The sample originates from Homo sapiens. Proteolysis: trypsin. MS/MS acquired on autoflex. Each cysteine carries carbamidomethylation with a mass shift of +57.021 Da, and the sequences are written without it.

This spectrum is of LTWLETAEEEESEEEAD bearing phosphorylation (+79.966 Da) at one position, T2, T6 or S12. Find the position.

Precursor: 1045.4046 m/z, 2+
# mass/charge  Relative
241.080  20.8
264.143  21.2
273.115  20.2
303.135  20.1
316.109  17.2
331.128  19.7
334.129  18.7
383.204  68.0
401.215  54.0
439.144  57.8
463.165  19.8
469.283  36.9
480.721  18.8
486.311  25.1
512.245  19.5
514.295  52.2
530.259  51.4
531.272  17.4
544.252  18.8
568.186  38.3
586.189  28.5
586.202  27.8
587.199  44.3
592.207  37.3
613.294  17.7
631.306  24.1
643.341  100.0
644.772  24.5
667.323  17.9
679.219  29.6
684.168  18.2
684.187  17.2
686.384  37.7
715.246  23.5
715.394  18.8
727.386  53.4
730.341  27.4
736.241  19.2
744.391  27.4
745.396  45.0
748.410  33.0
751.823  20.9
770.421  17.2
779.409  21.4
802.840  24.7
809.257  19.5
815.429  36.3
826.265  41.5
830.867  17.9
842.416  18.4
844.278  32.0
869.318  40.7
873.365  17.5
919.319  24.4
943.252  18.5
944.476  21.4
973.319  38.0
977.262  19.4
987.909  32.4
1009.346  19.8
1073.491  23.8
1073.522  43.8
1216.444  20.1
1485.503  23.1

The modification must be on S12, not on T6, to fit b6 at 744.391, b7 at 815.429 and b9 at 1073.522. Evidence: b3 at 401.215, b4 at 514.295 and b5 at 643.341. Fits S12. Does not fit T2. The modification is on S12: LTWLETAEEEES[+79.9663]EEEAD.

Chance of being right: 0.99
Ion assignments:
334.129: y3
463.165: y4
592.207: y5
401.215: b3
514.295: b4
643.341: b5
744.391: b6
815.429: b7
944.476: b8
1073.522: b9
316.109: y3-H2O
919.319: y8-H3PO4
383.204: b3-H2O
530.259: int TWLE